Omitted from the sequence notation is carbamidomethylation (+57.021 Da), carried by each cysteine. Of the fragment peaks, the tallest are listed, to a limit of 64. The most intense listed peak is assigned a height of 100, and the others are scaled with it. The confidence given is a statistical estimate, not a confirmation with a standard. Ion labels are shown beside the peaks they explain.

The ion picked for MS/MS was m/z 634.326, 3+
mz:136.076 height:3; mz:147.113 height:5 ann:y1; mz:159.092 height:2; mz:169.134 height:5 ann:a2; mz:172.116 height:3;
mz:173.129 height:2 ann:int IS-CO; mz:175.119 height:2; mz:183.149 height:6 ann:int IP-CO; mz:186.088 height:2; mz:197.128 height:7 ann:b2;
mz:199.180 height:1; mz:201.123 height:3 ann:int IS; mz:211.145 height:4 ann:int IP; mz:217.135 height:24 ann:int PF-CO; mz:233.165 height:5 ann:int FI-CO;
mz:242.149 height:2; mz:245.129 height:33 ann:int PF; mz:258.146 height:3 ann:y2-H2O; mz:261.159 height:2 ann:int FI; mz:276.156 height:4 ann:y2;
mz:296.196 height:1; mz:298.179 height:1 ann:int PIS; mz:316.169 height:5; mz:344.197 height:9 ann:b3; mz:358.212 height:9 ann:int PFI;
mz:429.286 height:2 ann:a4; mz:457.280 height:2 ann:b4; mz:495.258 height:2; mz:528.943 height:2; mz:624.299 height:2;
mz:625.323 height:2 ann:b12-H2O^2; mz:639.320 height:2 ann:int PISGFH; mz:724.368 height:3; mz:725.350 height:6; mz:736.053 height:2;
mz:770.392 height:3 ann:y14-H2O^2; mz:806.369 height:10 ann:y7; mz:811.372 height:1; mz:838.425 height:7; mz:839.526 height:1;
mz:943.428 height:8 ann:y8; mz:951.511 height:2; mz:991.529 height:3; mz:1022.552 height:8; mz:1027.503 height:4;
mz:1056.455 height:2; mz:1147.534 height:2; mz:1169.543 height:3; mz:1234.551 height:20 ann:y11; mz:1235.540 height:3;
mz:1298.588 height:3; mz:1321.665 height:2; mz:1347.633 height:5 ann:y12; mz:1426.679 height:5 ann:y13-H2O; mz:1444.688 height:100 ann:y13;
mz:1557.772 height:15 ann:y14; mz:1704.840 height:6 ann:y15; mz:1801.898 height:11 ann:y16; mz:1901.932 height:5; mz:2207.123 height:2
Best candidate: VPFIPISGFHGDNMLEK (very strong, 99%)
Monoisotopic mass: 1899.9553 Da
Peptide ends: one end was not made by the enzyme

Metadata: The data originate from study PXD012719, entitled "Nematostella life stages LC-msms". organism=Nematostella vectensis. Protease for the digest: trypsin. The instrument in this experiment was Q Exactive. The peak lists were processed by MaxQuant, which moves fragments of known charge to their 1+ m/z.